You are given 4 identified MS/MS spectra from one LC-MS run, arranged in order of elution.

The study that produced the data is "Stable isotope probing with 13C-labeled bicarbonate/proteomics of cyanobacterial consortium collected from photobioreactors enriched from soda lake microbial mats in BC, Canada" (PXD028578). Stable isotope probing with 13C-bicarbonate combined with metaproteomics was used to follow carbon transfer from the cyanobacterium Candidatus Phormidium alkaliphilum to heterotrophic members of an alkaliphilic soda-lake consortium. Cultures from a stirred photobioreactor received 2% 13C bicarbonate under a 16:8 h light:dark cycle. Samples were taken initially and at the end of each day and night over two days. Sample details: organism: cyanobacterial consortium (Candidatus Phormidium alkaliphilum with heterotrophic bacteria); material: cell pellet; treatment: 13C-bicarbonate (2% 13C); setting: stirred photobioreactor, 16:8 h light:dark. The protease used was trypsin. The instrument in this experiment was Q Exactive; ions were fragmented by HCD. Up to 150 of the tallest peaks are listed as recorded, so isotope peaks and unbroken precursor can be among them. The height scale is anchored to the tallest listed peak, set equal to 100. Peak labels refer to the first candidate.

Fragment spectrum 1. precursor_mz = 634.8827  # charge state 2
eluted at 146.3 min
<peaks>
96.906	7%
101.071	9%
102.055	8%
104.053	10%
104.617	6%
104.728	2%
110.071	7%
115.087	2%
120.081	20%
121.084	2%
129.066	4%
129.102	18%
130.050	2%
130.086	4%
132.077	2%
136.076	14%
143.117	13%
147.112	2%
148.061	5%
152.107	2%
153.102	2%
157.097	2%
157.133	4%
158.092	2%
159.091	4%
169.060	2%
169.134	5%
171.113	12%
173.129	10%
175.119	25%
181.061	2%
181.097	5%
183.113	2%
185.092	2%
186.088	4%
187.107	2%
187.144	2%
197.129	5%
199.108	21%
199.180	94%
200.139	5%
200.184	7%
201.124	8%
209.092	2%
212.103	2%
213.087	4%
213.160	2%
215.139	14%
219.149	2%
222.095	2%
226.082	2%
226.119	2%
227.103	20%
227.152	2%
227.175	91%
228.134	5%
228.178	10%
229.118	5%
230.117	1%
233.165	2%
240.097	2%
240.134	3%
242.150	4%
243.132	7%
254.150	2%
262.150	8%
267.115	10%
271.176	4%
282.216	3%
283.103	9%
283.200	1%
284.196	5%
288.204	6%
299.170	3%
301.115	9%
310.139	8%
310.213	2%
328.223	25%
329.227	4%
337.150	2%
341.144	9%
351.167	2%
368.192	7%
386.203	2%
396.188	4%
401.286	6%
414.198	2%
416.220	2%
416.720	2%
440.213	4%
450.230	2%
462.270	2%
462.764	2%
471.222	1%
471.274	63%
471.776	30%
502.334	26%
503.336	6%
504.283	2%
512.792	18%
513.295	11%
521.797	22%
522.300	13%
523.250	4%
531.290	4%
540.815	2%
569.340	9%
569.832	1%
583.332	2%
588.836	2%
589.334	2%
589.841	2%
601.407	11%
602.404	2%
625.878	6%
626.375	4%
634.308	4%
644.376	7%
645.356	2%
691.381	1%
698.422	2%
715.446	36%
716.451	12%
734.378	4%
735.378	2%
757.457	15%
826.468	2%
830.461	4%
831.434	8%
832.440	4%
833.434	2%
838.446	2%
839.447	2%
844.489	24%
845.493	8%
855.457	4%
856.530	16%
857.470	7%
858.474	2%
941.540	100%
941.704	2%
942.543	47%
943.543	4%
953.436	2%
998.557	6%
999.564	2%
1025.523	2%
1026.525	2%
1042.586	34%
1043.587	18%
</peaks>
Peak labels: {"941.540": "y8", "199.180": "a2", "227.175": "b2", "471.274": "y8²⁺", "942.543": "y8 iso1", "715.446": "y6", "1042.586": "y9", "471.776": "y8²⁺ iso1", "502.334": "y4", "175.119": "y1", "328.223": "b3", "844.489": "y7", "521.797": "y9²⁺", "199.108": "int. TP", "227.103": "int. PE", "512.792": "y9-H2O²⁺", "1043.587": "y9 iso1", "215.139": "int. LT", "522.300": "y9²⁺ iso1", "171.113": "int. TP-CO", "716.451": "y6 iso1", "601.407": "y5", "513.295": "y9-H2O²⁺ iso1", "228.178": "b2 iso1", "173.129": "int. VT-CO", "341.144": "int. PEN", "569.340": "y10-H2O²⁺", "102.055": "imm(E)", "201.124": "int. VT", "845.493": "y7 iso1", "200.184": "a2 iso1", "288.204": "y2", "503.336": "y4 iso1", "401.286": "y3", "625.878": "precursor-H2O²⁺", "197.129": "int. LT-H2O", "181.097": "int. TP-H2O", "271.176": "y2-NH3", "440.213": "int. PENV", "626.375": "precursor-H2O²⁺ iso1", "943.543": "y8 iso2", "329.227": "b3 iso1", "209.092": "int. PE-H2O", "158.092": "y1-NH3", "462.764": "y8-NH3²⁺", "310.213": "b3-H2O", "183.113": "int. VT-H2O", "698.422": "y6-NH3", "187.144": "int. LT-CO", "462.270": "y8-H2O²⁺", "569.832": "y10-NH3²⁺"}
Assignment: LLTPENVTLLR
Chance of being right: 0.99
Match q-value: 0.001
Neutral mass: 1267.751 Da
Order taken from the database: none

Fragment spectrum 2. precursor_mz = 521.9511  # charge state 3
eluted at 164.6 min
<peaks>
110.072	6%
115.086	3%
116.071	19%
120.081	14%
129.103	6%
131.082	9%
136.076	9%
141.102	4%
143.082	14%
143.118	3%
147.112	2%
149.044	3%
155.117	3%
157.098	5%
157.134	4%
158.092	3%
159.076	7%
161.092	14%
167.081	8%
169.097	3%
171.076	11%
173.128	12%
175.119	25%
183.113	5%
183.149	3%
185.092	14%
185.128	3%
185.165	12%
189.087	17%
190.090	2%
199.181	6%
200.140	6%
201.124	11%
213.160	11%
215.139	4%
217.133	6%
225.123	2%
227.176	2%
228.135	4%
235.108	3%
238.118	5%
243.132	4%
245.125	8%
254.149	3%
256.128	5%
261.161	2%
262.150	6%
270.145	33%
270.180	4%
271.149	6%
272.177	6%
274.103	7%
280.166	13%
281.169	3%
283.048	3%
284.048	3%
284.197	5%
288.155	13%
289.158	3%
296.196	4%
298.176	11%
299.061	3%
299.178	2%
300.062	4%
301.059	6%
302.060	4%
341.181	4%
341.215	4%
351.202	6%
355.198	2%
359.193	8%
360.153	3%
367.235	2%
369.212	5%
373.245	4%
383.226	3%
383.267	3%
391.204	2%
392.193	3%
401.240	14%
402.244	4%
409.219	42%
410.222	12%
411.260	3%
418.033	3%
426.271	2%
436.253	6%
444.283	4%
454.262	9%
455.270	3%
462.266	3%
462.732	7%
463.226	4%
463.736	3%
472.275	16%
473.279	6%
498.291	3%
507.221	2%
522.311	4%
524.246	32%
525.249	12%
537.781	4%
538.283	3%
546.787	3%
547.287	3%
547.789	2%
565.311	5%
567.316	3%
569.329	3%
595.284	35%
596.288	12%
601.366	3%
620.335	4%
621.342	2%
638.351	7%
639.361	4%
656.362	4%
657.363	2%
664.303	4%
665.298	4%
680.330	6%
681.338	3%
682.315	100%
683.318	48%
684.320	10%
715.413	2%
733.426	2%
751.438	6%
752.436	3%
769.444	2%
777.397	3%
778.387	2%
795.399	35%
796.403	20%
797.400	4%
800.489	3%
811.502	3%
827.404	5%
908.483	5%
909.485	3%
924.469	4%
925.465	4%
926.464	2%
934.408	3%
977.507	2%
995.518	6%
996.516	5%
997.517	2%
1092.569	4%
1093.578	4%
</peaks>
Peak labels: {"682.315": "y6", "683.318": "y6 iso1", "409.219": "y3", "795.399": "y7", "595.284": "y5", "270.145": "b3-H2O", "524.246": "y4", "175.119": "y1", "796.403": "y7 iso1", "189.087": "b2", "472.275": "b5", "120.081": "imm(F)", "161.092": "a2", "401.240": "b4", "185.092": "int. PS", "280.166": "int. PSI-H2O", "288.155": "b3", "596.288": "y5 iso1", "185.165": "int. VI-CO", "525.249": "y4 iso1", "173.128": "int. TV-CO", "410.222": "y3 iso1", "171.076": "b2-H2O", "201.124": "int. TV", "213.160": "int. VI", "298.176": "int. PSI", "684.320": "y6 iso2", "131.082": "int. SA-CO", "454.262": "b5-H2O", "167.081": "int. PS-H2O", "245.125": "y2-NH3", "274.103": "int. SAD", "159.076": "int. SA", "638.351": "b7-H2O", "995.518": "y9", "262.150": "y2", "271.149": "b3-H2O iso1", "751.438": "b8-H2O", "199.181": "int. IL-CO", "473.279": "b5 iso1", "256.128": "int. APS", "996.516": "y9 iso1", "369.212": "int. IAPS", "238.118": "int. APS-H2O", "183.113": "int. TV-H2O", "284.197": "int. VIA", "157.098": "int. PS-CO", "908.483": "y8", "1092.569": "y10", "373.245": "a4", "656.362": "b7", "1093.578": "y10 iso1", "664.303": "y6-H2O", "797.400": "y7 iso2", "141.102": "int. AP-CO", "537.781": "y10-H2O²⁺", "444.283": "a5", "402.244": "b4 iso1", "157.134": "int. IA-CO", "158.092": "y1-NH3", "546.787": "y10²⁺", "185.128": "int. IA", "569.329": "b6", "411.260": "int. PSIL", "281.169": "int. PSI-H2O iso1", "235.108": "int. FS", "909.485": "y8 iso1", "392.193": "y3-NH3", "547.287": "y10²⁺ iso1", "455.270": "b5-H2O iso1", "169.097": "int. AP", "752.436": "b8-H2O iso1", "383.226": "b4-H2O", "289.158": "b3 iso1", "538.283": "y10-H2O²⁺ iso1", "498.291": "int. PSILS", "299.178": "int. PSI iso1", "997.517": "y9 iso2", "547.789": "y10²⁺ iso2", "507.221": "y4-NH3", "657.363": "b7 iso1", "190.090": "b2 iso1", "227.176": "int. IL", "769.444": "b8", "977.507": "y9-H2O", "391.204": "y3-H2O"}
Assignment: STVIAPSILSADFSR
Chance of being right: 0.99
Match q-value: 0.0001
Neutral mass: 1562.831 Da
Order taken from the database: S1-T2

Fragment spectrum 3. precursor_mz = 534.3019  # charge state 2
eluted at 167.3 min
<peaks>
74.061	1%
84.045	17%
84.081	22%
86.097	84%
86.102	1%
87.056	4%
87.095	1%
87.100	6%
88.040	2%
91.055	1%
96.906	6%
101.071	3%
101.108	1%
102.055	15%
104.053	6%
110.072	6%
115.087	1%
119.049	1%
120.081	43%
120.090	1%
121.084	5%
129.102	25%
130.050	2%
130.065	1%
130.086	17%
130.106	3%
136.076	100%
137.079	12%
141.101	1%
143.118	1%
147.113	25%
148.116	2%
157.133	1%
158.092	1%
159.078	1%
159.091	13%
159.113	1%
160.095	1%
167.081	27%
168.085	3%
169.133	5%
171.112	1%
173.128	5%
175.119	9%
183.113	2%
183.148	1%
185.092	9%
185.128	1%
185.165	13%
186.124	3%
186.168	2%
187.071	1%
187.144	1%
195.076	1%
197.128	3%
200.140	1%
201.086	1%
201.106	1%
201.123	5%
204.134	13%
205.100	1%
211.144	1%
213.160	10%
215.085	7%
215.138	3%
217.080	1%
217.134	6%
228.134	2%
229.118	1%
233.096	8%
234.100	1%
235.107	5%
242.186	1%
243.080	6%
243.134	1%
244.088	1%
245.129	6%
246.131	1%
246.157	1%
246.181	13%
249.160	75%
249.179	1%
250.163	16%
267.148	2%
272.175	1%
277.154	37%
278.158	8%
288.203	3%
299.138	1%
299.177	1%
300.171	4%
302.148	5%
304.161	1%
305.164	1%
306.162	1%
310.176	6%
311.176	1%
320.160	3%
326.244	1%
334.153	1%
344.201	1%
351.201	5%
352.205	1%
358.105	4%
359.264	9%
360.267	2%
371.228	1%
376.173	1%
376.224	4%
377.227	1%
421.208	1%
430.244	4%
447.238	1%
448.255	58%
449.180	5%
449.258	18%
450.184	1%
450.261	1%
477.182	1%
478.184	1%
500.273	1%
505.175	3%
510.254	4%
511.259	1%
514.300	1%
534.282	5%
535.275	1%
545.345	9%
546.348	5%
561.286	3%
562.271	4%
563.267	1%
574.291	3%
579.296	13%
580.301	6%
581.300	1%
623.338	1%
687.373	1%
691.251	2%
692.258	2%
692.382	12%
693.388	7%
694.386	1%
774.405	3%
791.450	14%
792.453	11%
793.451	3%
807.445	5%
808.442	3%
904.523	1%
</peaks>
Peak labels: {"136.076": "imm(Y)", "86.097": "imm(L/I)", "249.160": "a2", "448.255": "y4", "120.081": "imm(F)", "277.154": "b2", "129.102": "y1-H2O", "147.113": "y1", "84.081": "imm(K-NH3)", "449.258": "y4 iso1", "130.086": "y1-NH3", "250.163": "a2 iso1", "791.450": "y7", "204.134": "y2", "579.296": "y5", "185.165": "int. LV-CO", "692.382": "y6", "137.079": "imm(Y) iso1", "792.453": "y7 iso1", "213.160": "int. LV", "278.158": "b2 iso1", "693.388": "y6 iso1", "245.129": "int. PF", "580.301": "y5 iso1", "104.053": "imm(M)", "217.134": "int. PF-CO", "121.084": "imm(F) iso1", "302.148": "int. PFG", "351.201": "y3", "376.224": "b3", "562.271": "y5-NH3", "430.244": "y4-H2O", "793.451": "y7 iso2", "186.124": "y2-H2O", "148.116": "y1 iso1", "186.168": "int. LV-CO iso1", "326.244": "int. LVL", "450.261": "y4 iso2", "377.227": "b3 iso1", "904.523": "y8", "101.108": "imm(K)", "246.131": "int. PF iso1", "344.201": "int. VLM", "581.300": "y5 iso2", "352.205": "y3 iso1", "694.386": "y6 iso2"}
Assignment: YLVLMPFGK
Chance of being right: 0.99
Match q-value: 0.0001
Neutral mass: 1066.589 Da
Order taken from the database: none

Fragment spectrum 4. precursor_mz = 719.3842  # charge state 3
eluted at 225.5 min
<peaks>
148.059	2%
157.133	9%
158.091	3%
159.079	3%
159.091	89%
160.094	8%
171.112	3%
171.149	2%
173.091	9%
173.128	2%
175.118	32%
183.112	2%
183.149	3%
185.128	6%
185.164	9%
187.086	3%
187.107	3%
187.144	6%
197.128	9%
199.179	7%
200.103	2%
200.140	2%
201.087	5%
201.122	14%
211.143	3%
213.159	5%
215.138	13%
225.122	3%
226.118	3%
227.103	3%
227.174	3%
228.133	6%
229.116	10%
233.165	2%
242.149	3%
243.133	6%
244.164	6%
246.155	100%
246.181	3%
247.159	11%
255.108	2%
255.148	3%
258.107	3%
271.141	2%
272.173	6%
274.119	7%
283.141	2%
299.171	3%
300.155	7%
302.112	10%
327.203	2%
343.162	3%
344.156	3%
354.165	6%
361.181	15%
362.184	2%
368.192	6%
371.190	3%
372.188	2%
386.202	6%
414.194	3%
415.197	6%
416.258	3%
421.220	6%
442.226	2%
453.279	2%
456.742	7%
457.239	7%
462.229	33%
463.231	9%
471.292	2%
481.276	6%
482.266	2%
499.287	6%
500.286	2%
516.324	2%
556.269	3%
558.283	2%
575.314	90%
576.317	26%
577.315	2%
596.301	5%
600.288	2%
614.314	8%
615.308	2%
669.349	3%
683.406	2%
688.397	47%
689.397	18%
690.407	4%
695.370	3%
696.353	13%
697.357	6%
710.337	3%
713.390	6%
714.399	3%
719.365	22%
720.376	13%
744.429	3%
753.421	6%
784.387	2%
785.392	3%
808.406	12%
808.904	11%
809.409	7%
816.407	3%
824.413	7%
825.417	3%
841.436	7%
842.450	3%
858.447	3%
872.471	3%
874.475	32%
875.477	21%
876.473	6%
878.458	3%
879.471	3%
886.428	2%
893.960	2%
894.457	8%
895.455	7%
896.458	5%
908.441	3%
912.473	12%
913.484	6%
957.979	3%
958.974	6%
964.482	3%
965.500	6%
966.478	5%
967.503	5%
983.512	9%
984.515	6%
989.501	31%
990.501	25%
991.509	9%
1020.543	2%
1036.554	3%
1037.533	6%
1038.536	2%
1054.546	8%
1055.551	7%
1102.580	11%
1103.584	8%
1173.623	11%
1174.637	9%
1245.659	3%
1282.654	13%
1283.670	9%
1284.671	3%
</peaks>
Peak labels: {"246.155": "y2", "575.314": "y5", "159.091": "imm(W)", "688.397": "y6", "462.229": "y4", "874.475": "y7", "175.118": "y1", "989.501": "y8", "576.317": "y5 iso1", "990.501": "y8 iso1", "875.477": "y7 iso1", "689.397": "y6 iso1", "361.181": "y3", "201.122": "int. ID-CO", "1282.654": "b13", "696.353": "b7-NH3", "215.138": "int. TI", "912.473": "b9", "247.159": "y2 iso1", "1102.580": "y9", "1173.623": "y10", "229.116": "int. ID", "302.112": "int. DW", "991.509": "y8 iso2", "197.128": "int. TI-H2O", "463.231": "y4 iso1", "157.133": "int. AL-CO", "983.512": "b10", "894.457": "b9-H2O", "160.094": "imm(W) iso1", "1103.584": "y9 iso1", "1054.546": "b11", "614.314": "b6", "300.155": "int. ALD", "199.179": "int. LI-CO", "1055.551": "b11 iso1", "274.119": "int. DW-CO", "895.455": "b9-H2O iso1", "841.436": "b8", "824.413": "b8-NH3", "876.473": "y7 iso2", "481.276": "b5-H2O", "228.133": "int. VQ", "499.287": "b5", "415.197": "int. LDW", "984.515": "b10 iso1", "1037.533": "b11-NH3", "386.202": "b4", "913.484": "b9 iso1", "965.500": "b10-H2O", "697.357": "b7-NH3 iso1", "187.144": "int. TI-CO", "185.128": "int. AL", "368.192": "b4-H2O", "966.478": "b10-NH3", "896.458": "b9-H2O iso2", "596.301": "b6-H2O", "690.407": "y6 iso2", "171.112": "b2", "344.156": "y3-NH3", "414.194": "int. DVQA", "343.162": "int. DVQ", "158.091": "y1-NH3", "299.171": "int. VQA", "227.174": "int. LI", "371.190": "int. AALD", "695.370": "b7-H2O", "825.417": "b8-NH3 iso1", "500.286": "b5 iso1", "362.184": "y3 iso1", "271.141": "int. QAA", "327.203": "int. AAAL", "482.266": "b5-NH3", "200.140": "int. VQ-CO", "471.292": "a5", "200.103": "int. QA", "1038.536": "b11-NH3 iso1", "558.283": "y5-NH3"}
Assignment: LGNTIDVQAAALDWLITDAR
Chance of being right: 0.99
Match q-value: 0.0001
Neutral mass: 2155.131 Da
Order taken from the database: L1-G2, N3-T4, V7-Q8